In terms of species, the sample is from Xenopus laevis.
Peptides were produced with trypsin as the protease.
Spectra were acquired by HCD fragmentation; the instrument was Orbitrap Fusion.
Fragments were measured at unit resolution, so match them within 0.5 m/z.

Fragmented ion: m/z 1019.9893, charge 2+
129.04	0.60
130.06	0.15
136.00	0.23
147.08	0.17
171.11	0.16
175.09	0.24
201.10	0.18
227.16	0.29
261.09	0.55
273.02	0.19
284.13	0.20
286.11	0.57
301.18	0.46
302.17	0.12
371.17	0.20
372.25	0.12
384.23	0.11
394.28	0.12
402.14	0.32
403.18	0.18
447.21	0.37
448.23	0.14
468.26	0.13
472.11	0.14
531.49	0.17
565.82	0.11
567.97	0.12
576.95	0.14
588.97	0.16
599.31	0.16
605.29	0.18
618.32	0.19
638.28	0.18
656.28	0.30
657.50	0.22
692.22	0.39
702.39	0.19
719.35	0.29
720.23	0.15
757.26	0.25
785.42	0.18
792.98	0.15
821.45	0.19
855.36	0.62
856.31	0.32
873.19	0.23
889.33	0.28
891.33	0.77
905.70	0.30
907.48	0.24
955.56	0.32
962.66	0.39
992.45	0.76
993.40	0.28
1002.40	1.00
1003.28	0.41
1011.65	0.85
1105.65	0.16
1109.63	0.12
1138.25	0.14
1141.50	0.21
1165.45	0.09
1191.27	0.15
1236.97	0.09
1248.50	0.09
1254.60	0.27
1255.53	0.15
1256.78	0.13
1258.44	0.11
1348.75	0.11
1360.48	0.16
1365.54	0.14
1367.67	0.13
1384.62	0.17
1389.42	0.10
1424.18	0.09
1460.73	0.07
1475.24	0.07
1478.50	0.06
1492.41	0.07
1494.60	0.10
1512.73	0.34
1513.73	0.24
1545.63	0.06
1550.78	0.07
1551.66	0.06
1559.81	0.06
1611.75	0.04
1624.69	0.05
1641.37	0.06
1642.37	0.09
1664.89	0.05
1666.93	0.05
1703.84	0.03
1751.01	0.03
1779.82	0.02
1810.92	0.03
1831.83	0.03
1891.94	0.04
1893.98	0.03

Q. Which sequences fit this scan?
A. DLGLKEENEGVYSGTWGGK, confident, 99%

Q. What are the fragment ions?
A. 129.04: y_1-H2O; 136.00: Y immonium; 147.08: y_1; 201.10: a_2; 261.09: y_3; 286.11: b_3; 371.17: a_4; 447.21: y_4; 448.23: y_4 M+1; 605.29: y_6; 638.28: b_6-H2O; 656.28: b_6; 692.22: y_7; 757.26: y_14²⁺ or a_7; 785.42: b_7; 855.36: y_8; 856.31: y_8 M+1; 905.70: y_17²⁺; 962.66: y_18²⁺; 1254.60: y_12; 1255.53: y_12 M+1; 1365.54: y_13-H2O; 1494.60: y_14-H2O; 1512.73: y_14; 1513.73: y_14 M+1; 1810.92: y_17

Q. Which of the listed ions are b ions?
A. b3, b6 and b7.